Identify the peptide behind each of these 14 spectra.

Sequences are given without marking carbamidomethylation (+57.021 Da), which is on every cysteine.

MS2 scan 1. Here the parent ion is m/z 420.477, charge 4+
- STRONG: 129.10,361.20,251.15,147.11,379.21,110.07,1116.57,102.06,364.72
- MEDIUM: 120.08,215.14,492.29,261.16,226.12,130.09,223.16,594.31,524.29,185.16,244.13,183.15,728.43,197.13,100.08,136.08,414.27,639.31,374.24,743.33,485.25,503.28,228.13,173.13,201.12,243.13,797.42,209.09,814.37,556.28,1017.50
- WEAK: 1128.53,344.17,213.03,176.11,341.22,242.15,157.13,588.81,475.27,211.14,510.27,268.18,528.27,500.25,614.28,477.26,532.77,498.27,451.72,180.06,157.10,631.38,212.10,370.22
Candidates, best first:
- HLQLAVRNDEELNK (confidence 99%)
Bond coverage: 10 of 13 | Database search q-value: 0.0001 | Precursor neutral mass: 1677.879 Da
Fragment ions: y1 = 147.11 | y2 = 261.16 | y3 = 374.24 | y4 = 503.28 | y8 = 1017.50 | y9 = 1116.57 | y10 2+ = 594.31 | b2 = 251.15 | b3 = 379.21 | b4 = 492.29 | b9 2+ = 524.29 | b10 2+ = 588.81 | y1-H2O = 129.10 | y1-NH3 = 130.09 | y2-NH3 = 244.13 | y8-H2O 2+ = 500.25 | b3-H2O = 361.20 | b4-NH3 = 475.27 | a2 = 223.16 | EL-CO internal = 215.14 | LN internal = 228.13 | LQ internal = 242.15 | EL internal = 243.13 | VRN internal = 370.22 | VRND internal = 485.25 | imm E = 102.06 | imm H = 110.07

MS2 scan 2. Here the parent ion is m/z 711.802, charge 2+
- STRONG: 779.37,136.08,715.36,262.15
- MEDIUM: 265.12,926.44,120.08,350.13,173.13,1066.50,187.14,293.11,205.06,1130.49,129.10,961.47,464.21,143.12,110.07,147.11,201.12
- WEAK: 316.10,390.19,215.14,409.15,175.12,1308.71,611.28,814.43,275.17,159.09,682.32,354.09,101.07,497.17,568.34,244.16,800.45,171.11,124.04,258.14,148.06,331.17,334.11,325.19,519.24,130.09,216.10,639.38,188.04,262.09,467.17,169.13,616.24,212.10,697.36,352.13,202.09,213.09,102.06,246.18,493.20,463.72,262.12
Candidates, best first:
- YEGM(+15.99)FPAFSDSR (confidence 99%)
Bond coverage: 9 of 11 | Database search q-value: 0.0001 | Protein match: Zgc:112161 (napba, Q502J1) | Precursor neutral mass: 1421.589 Da
Fragment ions: y1 = 175.12 | y2 = 262.15 | y4 = 464.21 | y5 = 611.28 | y6 = 682.32 | y7 = 779.37 | y8 = 926.44 | y8 2+ = 463.72 | y10 = 1130.49 | b2 = 293.11 | b3 = 350.13 | b4 = 497.17 | y10-CH4SO = 1066.50 | a2 = 265.12 | GM(+15.99) internal = 205.06 | EGM(+15.99)-H2O internal = 316.10 | EGM(+15.99) internal = 334.11 | GM(+15.99)F internal = 352.13 | imm E = 102.06 | imm F = 120.08 | imm Y = 136.08

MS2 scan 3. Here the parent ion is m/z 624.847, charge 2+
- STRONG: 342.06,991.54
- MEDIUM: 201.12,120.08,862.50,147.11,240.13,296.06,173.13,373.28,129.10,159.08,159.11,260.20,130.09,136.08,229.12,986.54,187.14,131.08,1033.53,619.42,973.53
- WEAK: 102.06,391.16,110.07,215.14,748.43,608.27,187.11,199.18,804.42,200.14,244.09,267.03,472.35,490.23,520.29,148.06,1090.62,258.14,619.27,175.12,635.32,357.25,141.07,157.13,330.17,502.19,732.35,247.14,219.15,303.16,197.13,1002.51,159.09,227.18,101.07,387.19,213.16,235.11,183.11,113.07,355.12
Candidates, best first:
- ASVENEFVLLK (confidence 99%)
Bond coverage: 8 of 10 | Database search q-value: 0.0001 | Protein match: Keratin 4 (krt4, F1QK60) | Precursor neutral mass: 1247.679 Da
Fragment ions: y1 = 147.11 | y2 = 260.20 | y3 = 373.28 | y4 = 472.35 | y5 = 619.42 | y7 = 862.50 | y8 = 991.54 | y9 = 1090.62 | b2 = 159.08 | b3 = 258.14 | b4 = 387.19 | y1-H2O = 129.10 | y1-NH3 = 130.09 | y8-H2O = 973.53 | b2-H2O = 141.07 | b3-H2O = 240.13 | a2 = 131.08 | NEF internal = 391.16 | NEFV internal = 490.23 | imm E = 102.06 | imm F = 120.08

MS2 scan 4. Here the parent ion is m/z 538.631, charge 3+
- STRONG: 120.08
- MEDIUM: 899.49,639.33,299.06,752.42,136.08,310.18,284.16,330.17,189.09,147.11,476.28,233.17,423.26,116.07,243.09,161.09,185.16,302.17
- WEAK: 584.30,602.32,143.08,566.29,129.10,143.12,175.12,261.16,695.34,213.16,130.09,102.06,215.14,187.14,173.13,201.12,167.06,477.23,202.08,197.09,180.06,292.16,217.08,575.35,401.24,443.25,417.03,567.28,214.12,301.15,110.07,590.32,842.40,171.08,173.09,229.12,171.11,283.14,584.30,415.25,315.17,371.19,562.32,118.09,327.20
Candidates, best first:
- STLVNSLFLTDLYK (confidence 99%)
Bond coverage: 10 of 13 | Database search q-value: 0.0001 | Precursor neutral mass: 1612.871 Da
Fragment ions: y1 = 147.11 | y2 = 310.18 | y3 = 423.26 | y5 = 639.33 | y6 = 752.42 | y7 = 899.49 | b2 = 189.09 | b3 = 302.17 | b4 = 401.24 | b6 = 602.32 | y1-H2O = 129.10 | y1-NH3 = 130.09 | y2-H2O = 292.16 | b2-H2O = 171.08 | b3-H2O = 284.16 | b6-H2O = 584.30 | a2 = 161.09 | SL-CO internal = 173.13 | LV-CO internal = 185.16 | TL-CO internal = 187.14 | SL internal = 201.12 | NS internal = 202.08 | LV internal = 213.16 | VN internal = 214.12 | TL internal = 215.14 | TD internal = 217.08 | DL internal = 229.12 | LF-CO internal = 233.17 | LF internal = 261.16 | VNS-H2O internal = 283.14 | VNS internal = 301.15 | NSL internal = 315.17 | LVN internal = 327.20 | LTD internal = 330.17 | LTDL internal = 443.25 | imm F = 120.08 | imm Y = 136.08

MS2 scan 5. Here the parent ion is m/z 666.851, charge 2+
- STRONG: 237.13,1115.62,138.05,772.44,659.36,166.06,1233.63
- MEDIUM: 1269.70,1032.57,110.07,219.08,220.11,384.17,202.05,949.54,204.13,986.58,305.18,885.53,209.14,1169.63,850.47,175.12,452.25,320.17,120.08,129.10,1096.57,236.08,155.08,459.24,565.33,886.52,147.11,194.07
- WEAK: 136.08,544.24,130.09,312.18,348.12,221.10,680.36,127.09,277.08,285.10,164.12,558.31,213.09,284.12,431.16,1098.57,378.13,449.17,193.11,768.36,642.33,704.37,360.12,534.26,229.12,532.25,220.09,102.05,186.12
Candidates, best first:
- VHM(+15.99)VGIDIFTGK (confidence 99%)
Bond coverage: 10 of 11 | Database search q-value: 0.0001 | Protein match: Eukaryotic translation initiation factor 5A-2 isoform X1 (eif5a2, A0AC58GMW1) | Precursor neutral mass: 1331.687 Da
Fragment ions: y1 = 147.11 | y2 = 204.13 | y3 = 305.18 | y4 = 452.25 | y5 = 565.33 | y6 = 680.36 | y8 = 850.47 | y9 = 949.54 | y10 = 1096.57 | y11 = 1233.63 | b2 = 237.13 | b3 = 384.17 | b7 = 768.36 | y1-H2O = 129.10 | y1-NH3 = 130.09 | y2-H2O = 186.12 | y10-CH4SO = 1032.57 | y11-CH4SO = 1169.63 | b3-CH4SO = 320.17 | b7-CH4SO = 704.37 | a2 = 209.14 | imm H = 110.07 | imm F = 120.08

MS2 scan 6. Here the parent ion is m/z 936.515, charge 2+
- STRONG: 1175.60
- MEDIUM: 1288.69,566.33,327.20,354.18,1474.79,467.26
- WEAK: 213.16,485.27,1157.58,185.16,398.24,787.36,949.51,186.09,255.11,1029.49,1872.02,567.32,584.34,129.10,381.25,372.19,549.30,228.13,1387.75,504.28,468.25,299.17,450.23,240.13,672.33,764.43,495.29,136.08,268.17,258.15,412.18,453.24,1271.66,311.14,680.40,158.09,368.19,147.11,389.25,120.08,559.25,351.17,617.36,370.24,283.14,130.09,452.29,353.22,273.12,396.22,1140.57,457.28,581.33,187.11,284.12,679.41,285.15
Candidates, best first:
- VLNASVIPEGQFIDNKK (confidence 99%)
Bond coverage: 12 of 16 | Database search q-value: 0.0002 | Precursor neutral mass: 1871.015 Da
Fragment ions: y1 = 147.11 | y3 = 389.25 | y4 = 504.28 | y5 = 617.36 | y6 = 764.43 | y8 = 949.51 | y10 = 1175.60 | y11 = 1288.69 | y12 = 1387.75 | y13 = 1474.79 | b2 = 213.16 | b3 = 327.20 | b4 = 398.24 | b5 = 485.27 | b6 = 584.34 | y1-H2O = 129.10 | y1-NH3 = 130.09 | y11-NH3 = 1271.66 | b5-H2O = 467.26 | b5-NH3 = 468.25 | b6-H2O = 566.33 | b6-NH3 = 567.32 | b7-NH3 = 680.40 | a2 = 185.16 | a4 = 370.24 | a5 = 457.28 | precursor = 1872.02 | NA-CO internal = 158.09 | NA internal = 186.09 | SV internal = 187.11 | LN internal = 228.13 | ASV-H2O internal = 240.13 | NAS-H2O internal = 255.11 | ASV internal = 258.15 | NAS internal = 273.12 | PEG internal = 284.12 | LNA internal = 299.17 | NASV internal = 372.19 | PEGQ internal = 412.18 | PEGQF internal = 559.25 | PEGQFI internal = 672.33 | imm F = 120.08

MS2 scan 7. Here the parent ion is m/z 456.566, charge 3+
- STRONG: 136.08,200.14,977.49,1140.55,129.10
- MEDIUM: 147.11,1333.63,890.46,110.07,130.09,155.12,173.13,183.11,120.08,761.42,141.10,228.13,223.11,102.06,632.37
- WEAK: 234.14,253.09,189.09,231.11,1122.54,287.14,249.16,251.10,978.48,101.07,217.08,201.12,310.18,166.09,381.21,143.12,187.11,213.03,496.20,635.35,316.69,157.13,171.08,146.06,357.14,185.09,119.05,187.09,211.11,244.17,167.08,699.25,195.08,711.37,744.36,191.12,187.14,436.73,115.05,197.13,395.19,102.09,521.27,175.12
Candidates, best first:
- NIYSEELRESK (confidence 99%)
Bond coverage: 7 of 10 | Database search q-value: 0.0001 | Protein match: Lamin A (lmna, B3DKC5) | Precursor neutral mass: 1366.676 Da
Fragment ions: y1 = 147.11 | y2 = 234.14 | y5 = 632.37 | y5 2+ = 316.69 | y6 = 761.42 | y6 2+ = 381.21 | y7 = 890.46 | y8 = 977.49 | y9 = 1140.55 | b2 = 228.13 | y1-H2O = 129.10 | y1-NH3 = 130.09 | y7-H2O 2+ = 436.73 | y9-H2O = 1122.54 | b2-NH3 = 211.11 | a2 = 200.14 | SE-CO internal = 189.09 | SE internal = 217.08 | YS-CO internal = 223.11 | YS internal = 251.10 | imm E = 102.06 | imm Y = 136.08

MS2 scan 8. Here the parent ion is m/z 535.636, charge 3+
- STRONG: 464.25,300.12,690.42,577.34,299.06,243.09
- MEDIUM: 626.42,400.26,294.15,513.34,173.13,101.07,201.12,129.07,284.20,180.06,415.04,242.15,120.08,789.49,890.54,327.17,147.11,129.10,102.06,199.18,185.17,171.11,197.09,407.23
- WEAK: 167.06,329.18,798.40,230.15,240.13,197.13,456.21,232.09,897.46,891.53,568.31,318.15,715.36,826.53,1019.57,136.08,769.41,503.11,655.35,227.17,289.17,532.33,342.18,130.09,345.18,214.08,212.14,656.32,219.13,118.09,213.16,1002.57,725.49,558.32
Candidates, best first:
- GALSGSLETVILGLM(+15.99)K (confidence 99%)
Bond coverage: 12 of 15 | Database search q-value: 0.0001 | Protein match: Annexin (anxa2a, Q804G9) | Precursor neutral mass: 1603.886 Da
Fragment ions: y1 = 147.11 | y2 = 294.15 | y3 = 407.23 | y4 = 464.25 | y5 = 577.34 | y5 2+ = 289.17 | y6 = 690.42 | y7 = 789.49 | y9 = 1019.57 | b2 = 129.07 | b3 = 242.15 | b4 = 329.18 | b8 = 715.36 | y1-H2O = 129.10 | y1-NH3 = 130.09 | y2-CH4SO = 230.15 | y4-CH4SO = 400.26 | y5-CH4SO = 513.34 | y6-CH4SO = 626.42 | y7-CH4SO = 725.49 | y8-CH4SO = 826.53 | y10-NH3 2+ = 558.32 | b7-H2O = 568.31 | b9-H2O = 798.40 | b10-H2O = 897.46 | a2 = 101.07 | LG internal = 171.11 | LS-CO internal = 173.13 | VI-CO internal = 185.17 | IL-CO internal = 199.18 | LS internal = 201.12 | VI internal = 213.16 | SGS-H2O internal = 214.08 | IL internal = 227.17 | SGS internal = 232.09 | ILG internal = 284.20 | GLM(+15.99) internal = 318.15 | LSGS internal = 345.18 | imm E = 102.06

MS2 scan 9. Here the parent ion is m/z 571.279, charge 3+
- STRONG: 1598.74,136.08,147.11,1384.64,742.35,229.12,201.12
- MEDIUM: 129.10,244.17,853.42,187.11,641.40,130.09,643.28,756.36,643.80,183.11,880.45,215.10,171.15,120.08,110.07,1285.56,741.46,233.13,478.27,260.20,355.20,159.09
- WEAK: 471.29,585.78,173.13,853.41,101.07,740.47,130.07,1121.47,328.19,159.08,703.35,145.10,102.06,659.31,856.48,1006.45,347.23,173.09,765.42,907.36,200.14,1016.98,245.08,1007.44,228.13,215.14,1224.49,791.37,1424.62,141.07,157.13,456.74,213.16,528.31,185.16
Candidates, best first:
- IDVVDEERYDMSLK (confidence 99%)
Bond coverage: 11 of 13 | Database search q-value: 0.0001 | Protein match: Troponin I type 2B (skeletal, fast), Tandem duplicate 2 (tnni2b.2, Q6DHP2) | Precursor neutral mass: 1710.815 Da
Fragment ions: y1 = 147.11 | y2 = 260.20 | y3 = 347.23 | y4 = 478.27 | y6 = 756.36 | y7 2+ = 456.74 | y9 2+ = 585.78 | y10 = 1285.56 | y10 2+ = 643.28 | y11 = 1384.64 | y12 2+ = 742.35 | y13 = 1598.74 | b2 = 229.12 | b3 = 328.19 | y1-H2O = 129.10 | y1-NH3 = 130.09 | y13-NH3 2+ = 791.37 | a2 = 201.12 | DV-CO internal = 187.11 | DV internal = 215.10 | DE internal = 245.08 | imm E = 102.06 | imm Y = 136.08

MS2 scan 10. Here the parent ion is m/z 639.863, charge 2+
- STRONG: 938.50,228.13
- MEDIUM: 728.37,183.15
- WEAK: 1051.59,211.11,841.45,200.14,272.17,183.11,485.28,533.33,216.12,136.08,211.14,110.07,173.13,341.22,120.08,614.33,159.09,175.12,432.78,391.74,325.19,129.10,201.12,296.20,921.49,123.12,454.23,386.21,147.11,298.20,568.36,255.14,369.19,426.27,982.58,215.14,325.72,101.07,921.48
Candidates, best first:
- LNIPINEVNPR (confidence 99%)
Bond coverage: 9 of 10 | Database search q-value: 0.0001 | Protein match: Sodium/potassium-transporting ATPase subunit alpha (atp1a1a.1, Q9DGL6) | Precursor neutral mass: 1277.711 Da
Fragment ions: y1 = 175.12 | y2 = 272.17 | y3 = 386.21 | y4 = 485.28 | y5 = 614.33 | y6 = 728.37 | y7 = 841.45 | y8 = 938.50 | y9 = 1051.59 | b2 = 228.13 | b3 = 341.22 | y2-NH3 = 255.14 | y3-NH3 = 369.19 | y8-NH3 = 921.48 | b2-NH3 = 211.11 | a2 = 200.14 | IP-CO internal = 183.15 | IP internal = 211.14 | NIP internal = 325.19 | PINE internal = 454.23

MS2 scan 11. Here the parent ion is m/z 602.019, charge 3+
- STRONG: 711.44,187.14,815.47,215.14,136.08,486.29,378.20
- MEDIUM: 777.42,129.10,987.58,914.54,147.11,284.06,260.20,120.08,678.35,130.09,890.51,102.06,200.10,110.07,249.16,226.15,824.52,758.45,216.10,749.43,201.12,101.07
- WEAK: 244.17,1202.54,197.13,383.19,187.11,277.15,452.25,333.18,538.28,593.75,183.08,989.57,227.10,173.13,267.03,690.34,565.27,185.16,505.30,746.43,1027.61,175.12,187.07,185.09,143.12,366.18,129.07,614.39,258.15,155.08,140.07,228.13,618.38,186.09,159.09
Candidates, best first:
- AQIHDIVLVGGSTRIPK (confidence 99%)
Bond coverage: 11 of 16 | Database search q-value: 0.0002 | Precursor neutral mass: 1803.035 Da
Fragment ions: y1 = 147.11 | y2 = 244.17 | y5 = 614.39 | y7 = 758.45 | y8 = 815.47 | y9 = 914.54 | y10 = 1027.61 | y14 2+ = 746.43 | b2 = 200.10 | b5 = 565.27 | b6 = 678.35 | b7 = 777.42 | b8 = 890.51 | b9 = 989.57 | y1-H2O = 129.10 | y1-NH3 = 130.09 | y2-H2O = 226.15 | b2-NH3 = 183.08 | b9-H2O 2+ = 486.29 | a7 = 749.43 | IHD internal = 366.18 | imm Q = 101.07 | imm H = 110.07

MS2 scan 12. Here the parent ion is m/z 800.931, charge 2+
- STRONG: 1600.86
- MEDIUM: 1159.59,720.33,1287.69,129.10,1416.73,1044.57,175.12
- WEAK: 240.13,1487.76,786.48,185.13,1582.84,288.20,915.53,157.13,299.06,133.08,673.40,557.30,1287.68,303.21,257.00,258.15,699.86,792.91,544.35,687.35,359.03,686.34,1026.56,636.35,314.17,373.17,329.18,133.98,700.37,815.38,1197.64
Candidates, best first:
- LAEKDEEIEQIKR (confidence 99%)
Bond coverage: 11 of 12 | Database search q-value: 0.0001 | Precursor neutral mass: 1599.847 Da
Fragment ions: y1 = 175.12 | y2 = 303.21 | y4 = 544.35 | y5 = 673.40 | y6 = 786.48 | y7 = 915.53 | y8 = 1044.57 | y9 = 1159.59 | y10 = 1287.69 | y11 = 1416.73 | y12 = 1487.76 | b2 = 185.13 | b3 = 314.17 | b5 = 557.30 | b6 = 686.34 | b7 = 815.38 | y8-H2O = 1026.56 | y11-H2O 2+ = 699.86 | a2 = 157.13 | precursor = 1600.86 | AEK internal = 329.18 | EKD internal = 373.17

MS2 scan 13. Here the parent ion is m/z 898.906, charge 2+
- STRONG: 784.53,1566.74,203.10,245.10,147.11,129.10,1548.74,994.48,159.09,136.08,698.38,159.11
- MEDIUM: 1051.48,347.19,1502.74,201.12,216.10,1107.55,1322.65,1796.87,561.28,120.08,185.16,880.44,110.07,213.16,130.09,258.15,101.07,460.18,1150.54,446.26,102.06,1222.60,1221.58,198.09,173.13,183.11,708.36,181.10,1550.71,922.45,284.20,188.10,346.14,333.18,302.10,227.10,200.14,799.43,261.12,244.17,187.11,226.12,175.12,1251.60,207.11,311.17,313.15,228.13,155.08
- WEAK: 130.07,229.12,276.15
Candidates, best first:
- DDPM(+15.99)TNLNTAFDVAEK (confidence 99%)
Bond coverage: 11 of 15 | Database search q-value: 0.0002 | Protein match: Alpha-actinin-1 isoform X6 (actn1, A0AB32T375) | Precursor neutral mass: 1795.797 Da
Fragment ions: y1 = 147.11 | y2 = 276.15 | y3 = 347.19 | y4 = 446.26 | y5 = 561.28 | y6 = 708.36 | y8 = 880.44 | y9 = 994.48 | y10 = 1107.55 | y12 = 1322.65 | y14 = 1566.74 | y1-H2O = 129.10 | y1-NH3 = 130.09 | y2-H2O = 258.15 | y14-CH4SO = 1502.74 | y14-H2O = 1548.74 | PM(+15.99)T internal = 346.14 | PM(+15.99)TN internal = 460.18 | imm E = 102.06 | imm F = 120.08

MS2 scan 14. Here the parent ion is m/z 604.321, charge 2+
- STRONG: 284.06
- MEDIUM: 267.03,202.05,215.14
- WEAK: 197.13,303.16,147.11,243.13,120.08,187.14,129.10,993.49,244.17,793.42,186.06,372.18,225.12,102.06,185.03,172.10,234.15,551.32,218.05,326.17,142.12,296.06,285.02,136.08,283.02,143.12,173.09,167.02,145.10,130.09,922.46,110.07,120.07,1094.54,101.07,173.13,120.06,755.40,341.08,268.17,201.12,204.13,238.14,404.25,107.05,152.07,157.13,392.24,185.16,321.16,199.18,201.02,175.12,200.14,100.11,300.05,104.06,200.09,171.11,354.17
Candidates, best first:
- ITAENQFGISK (confidence 99%)
Bond coverage: 8 of 10 | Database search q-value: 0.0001 | Protein match: Titin isoform X1 (ttn.2, A0AC58GHF7) | Precursor neutral mass: 1206.627 Da
Fragment ions: y1 = 147.11 | y2 = 234.15 | y4 = 404.25 | y5 = 551.32 | y7 = 793.42 | y8 = 922.46 | y9 = 993.49 | y10 = 1094.54 | b2 = 215.14 | y1-H2O = 129.10 | y1-NH3 = 130.09 | b2-H2O = 197.13 | b3-H2O = 268.17 | a2 = 187.14 | imm Q = 101.07 | imm E = 102.06 | imm F = 120.08

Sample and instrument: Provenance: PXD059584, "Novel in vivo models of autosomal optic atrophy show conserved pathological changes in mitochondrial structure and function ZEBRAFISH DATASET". Species of origin: Danio rerio. Digestion was done with trypsin. Spectrometer: Q Exactive. Charge deconvolution was applied to those fragments whose charge was readable.